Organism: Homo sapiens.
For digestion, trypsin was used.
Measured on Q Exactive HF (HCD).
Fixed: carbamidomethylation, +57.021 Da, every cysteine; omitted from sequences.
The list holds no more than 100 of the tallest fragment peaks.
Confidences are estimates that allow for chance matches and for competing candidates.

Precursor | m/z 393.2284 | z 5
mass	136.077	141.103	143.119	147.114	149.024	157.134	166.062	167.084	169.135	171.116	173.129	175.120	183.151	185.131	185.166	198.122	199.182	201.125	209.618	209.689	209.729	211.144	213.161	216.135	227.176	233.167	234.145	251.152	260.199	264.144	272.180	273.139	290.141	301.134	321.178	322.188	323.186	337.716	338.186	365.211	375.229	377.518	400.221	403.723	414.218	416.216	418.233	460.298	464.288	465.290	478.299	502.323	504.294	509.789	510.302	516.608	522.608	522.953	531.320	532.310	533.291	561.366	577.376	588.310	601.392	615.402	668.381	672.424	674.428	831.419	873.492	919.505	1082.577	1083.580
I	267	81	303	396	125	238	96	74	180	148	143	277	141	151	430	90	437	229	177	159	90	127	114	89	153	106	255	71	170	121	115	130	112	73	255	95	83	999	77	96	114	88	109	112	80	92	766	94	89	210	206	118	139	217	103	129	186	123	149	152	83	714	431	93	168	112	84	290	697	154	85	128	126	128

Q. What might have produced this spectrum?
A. LVALHTVHFIYHLPSSK
How sure: 99%
Other contenders: none close

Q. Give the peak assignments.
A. y1+ = 147.11 | y2+ = 234.15 | y3+ = 321.18 | y4+ = 418.23 | y4++ = 209.62 | y5+ = 531.32 | y6+ = 668.38 | y7+ = 831.42 | y7++ = 416.22 | y13+++ = 522.61 | b2+ = 213.16 | b9++ = 509.79 | y2-H2O+ = 216.14 | y4-H2O+ = 400.22 | a2+ = 185.17 | ALH internal = 322.19 | imm Y = 136.08

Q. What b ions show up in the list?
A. b2 and b9.

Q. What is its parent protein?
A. N-acetyltransferase 8 (NAT8, Q9UHE5), residues 207 to 223.

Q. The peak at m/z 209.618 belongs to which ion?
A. That peak, m/z 209.618, is y4++: the last 4 residues (PSSK), charge 2+.

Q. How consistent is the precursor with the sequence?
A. Computed m/z 393.2250, giving +8.6 ppm error.